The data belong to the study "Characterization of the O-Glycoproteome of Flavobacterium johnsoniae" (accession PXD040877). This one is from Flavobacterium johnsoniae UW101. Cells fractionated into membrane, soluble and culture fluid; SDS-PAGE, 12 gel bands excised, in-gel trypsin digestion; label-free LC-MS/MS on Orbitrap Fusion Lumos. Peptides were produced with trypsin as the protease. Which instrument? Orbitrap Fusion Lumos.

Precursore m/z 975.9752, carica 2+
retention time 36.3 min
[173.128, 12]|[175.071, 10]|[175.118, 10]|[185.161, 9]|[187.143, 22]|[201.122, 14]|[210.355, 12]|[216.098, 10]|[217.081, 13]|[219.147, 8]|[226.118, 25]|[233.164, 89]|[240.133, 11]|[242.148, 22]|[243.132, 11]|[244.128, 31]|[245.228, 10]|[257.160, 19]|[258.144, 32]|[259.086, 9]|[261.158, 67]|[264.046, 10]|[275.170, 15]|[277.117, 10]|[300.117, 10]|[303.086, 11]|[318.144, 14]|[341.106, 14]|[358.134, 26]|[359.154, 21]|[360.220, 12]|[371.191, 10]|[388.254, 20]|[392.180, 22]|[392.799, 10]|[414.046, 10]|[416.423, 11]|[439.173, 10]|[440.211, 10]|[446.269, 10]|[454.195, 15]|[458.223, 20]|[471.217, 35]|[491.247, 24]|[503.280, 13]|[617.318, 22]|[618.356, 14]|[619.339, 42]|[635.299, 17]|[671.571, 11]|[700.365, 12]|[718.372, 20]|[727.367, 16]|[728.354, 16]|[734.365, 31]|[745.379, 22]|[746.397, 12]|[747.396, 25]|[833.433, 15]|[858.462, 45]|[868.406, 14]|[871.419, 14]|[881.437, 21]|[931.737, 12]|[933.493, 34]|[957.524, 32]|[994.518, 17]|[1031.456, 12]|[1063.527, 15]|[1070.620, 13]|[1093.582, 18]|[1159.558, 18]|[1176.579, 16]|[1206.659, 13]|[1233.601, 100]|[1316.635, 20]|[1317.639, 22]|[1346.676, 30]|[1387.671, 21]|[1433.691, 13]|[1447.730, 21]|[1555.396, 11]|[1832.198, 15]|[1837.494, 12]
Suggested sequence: SSLSETLGNESVETALASR 99%
Elemental formula: C79H135N23O34; Error: -9.4 ppm; Share of listed intensity explained: 18%; Cleavages seen: 10 of 18; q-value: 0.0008; Source protein: Peptidase subfamily M23B-like protein (Fjoh_0732, A5FM09); Residues: 150-168; Organism: Flavobacterium johnsoniae; Neutral mass: 1949.936 Da; Order taken from the database: L3-E5, N9-E10, S11-V12, T14-A15, L16-S18
Fragment ions: 1233.601 is y12, 933.493 is y9, 1346.676 is y13, 747.396 is y7, 1447.730 is y14, 1159.558 is y11-NH3, 1176.579 is y11, 871.419 is b9-H2O, 618.356 is y6, 175.118 is y1, 446.269 is y4, 175.071 is b2